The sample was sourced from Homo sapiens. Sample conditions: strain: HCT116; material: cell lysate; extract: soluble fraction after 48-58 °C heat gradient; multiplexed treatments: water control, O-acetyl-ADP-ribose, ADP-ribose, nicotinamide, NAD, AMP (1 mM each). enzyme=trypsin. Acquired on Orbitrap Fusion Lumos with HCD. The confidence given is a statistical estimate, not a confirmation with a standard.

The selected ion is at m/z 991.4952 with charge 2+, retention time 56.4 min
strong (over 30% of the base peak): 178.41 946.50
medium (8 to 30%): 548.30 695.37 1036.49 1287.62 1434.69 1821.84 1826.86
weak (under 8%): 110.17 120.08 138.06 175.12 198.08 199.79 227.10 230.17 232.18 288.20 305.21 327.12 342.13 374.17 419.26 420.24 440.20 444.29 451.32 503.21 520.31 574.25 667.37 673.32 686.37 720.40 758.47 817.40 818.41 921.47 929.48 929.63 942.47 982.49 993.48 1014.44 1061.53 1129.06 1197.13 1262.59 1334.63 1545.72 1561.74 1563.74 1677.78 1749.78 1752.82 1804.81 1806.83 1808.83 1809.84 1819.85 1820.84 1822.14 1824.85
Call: (tmtpro)-NEFPEDPEFEAVVR
How sure: confident
Share of listed intensity explained: 58% | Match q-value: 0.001 | Protein match: Phosphatidylinositol 4-kinase type 2-alpha (PI4K2A, Q9BTU6) | Location: 102-115 | Neutral mass: 1980.976 Da
Peak labels: 120.08 [F immonium], 175.12 [y1+], 227.10 [internal PE], 305.21 [cleaved tag], 342.13 [internal PED], 374.17 [internal EFP], 419.26 [b1+], 444.29 [y4+], 503.21 [internal EFPE], 520.31 [a2+], 548.30 [b2+], 574.25 [internal PEFEA], 667.37 [a3+], 673.32 [internal PEFEAV], 695.37 [b3+], 720.40 [y6+], 921.47 [b5+], 929.48 [y8-NH3+], 946.50 [y8+], 982.49 [precursor-H2O++], 1036.49 [b6+], 1061.53 [y9+], 1262.59 [b8+], 1287.62 [y11+], 1434.69 [y12+], 1545.72 [y13-H2O+], 1563.74 [y13+]